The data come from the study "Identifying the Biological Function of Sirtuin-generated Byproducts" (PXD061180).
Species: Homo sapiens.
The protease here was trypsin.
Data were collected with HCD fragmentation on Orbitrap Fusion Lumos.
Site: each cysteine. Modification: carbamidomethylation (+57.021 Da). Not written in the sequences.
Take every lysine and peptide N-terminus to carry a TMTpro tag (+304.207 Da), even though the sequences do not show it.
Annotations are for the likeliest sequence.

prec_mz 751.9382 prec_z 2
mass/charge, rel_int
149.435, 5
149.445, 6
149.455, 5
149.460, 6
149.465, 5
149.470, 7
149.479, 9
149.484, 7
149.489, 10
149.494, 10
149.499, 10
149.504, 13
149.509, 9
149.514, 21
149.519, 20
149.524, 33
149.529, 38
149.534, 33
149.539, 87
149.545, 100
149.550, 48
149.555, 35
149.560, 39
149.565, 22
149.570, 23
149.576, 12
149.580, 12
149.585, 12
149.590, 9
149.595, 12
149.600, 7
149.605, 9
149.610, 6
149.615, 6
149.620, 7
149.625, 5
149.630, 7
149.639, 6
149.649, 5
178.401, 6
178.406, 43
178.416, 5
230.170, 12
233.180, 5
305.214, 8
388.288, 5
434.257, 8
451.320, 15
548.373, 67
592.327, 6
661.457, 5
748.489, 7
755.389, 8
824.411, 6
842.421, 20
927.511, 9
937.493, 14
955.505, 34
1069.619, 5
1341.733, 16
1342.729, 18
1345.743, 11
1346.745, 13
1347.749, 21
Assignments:
- 451.320: y1
- 548.373: y2
- 661.457: y3
- 748.489: y4
- 1069.619: y7
- 434.257: b1
- 592.327: b3
- 755.389: b4
- 842.421: b5
- 955.505: b6
- 824.411: b5-H2O
- 937.493: b6-H2O
- 927.511: a6
- 305.214: tag ion
What it could be:
1) EGTYSLPK [0.99]
PTMs: only the fixed ones; Chemical formula: C56[13C]14H113N11[15N]4O20; Theoretical neutral mass: 1501.8637 Da; Share of listed intensity explained: 20%; Bond coverage: 6 of 7; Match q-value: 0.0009; Protein: Ganglioside GM2 activator (GM2A, P17900); Protein positions: 142-149